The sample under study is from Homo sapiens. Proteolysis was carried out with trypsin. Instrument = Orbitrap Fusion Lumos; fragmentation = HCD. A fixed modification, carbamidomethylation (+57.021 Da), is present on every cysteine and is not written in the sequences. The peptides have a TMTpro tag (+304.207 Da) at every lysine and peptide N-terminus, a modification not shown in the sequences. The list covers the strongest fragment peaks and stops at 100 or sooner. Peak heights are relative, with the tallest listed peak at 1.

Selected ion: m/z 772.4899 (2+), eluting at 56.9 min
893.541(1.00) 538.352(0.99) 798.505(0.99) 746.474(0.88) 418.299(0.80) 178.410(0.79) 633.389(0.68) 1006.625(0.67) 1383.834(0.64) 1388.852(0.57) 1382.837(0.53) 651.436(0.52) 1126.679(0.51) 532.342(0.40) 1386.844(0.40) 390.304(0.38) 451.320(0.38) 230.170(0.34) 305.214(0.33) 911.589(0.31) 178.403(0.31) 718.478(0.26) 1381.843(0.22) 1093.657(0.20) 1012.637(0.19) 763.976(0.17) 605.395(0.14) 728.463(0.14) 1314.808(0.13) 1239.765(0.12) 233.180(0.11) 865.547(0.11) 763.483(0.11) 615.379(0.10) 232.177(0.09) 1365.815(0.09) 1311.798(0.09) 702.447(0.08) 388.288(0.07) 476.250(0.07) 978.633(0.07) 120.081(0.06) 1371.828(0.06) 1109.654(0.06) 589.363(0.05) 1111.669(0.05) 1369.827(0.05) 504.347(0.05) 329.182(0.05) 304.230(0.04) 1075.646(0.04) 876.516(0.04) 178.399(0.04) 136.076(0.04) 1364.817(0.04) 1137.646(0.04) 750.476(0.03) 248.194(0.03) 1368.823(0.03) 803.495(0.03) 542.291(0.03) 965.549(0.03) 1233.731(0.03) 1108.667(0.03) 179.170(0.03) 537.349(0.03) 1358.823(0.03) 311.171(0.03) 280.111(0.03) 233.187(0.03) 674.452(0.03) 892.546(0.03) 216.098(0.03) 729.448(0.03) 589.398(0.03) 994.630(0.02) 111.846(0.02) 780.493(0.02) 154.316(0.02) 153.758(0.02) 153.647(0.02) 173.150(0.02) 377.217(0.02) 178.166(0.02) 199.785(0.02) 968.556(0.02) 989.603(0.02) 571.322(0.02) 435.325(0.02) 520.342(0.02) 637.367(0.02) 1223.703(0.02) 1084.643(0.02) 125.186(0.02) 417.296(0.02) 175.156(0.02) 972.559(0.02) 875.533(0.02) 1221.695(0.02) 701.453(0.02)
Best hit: INTIFISK
Confidence: 99%
Modifications: only the fixed ones
Cleavages seen: 7 of 7
Ion assignments:
  120.081 F immonium
  216.098 internal NT
  305.214 intact tag
  311.171 internal NTI-18
  329.182 internal NTI
  390.304 a1
  418.299 b1
  451.320 y1
  476.250 internal NTIF
  504.347 a2
  520.342 y2-18
  532.342 b2
  538.352 y2
  605.395 a3
  615.379 b3-18
  633.389 b3
  651.436 y3
  718.478 a4
  728.463 b4-18
  729.448 b4-17
  746.474 b4
  763.483 precursor-18^2
  763.976 precursor-17^2
  780.493 y4-18
  798.505 y4
  865.547 a5
  875.533 b5-18
  876.516 b5-17
  893.541 b5
  911.589 y5
  978.633 a6
  989.603 b6-17
  994.630 y6-18
  1006.625 b6
  1012.637 y6
  1075.646 b7-18
  1093.657 b7
  1108.667 y7-18
  1109.654 y7-17
  1126.679 y7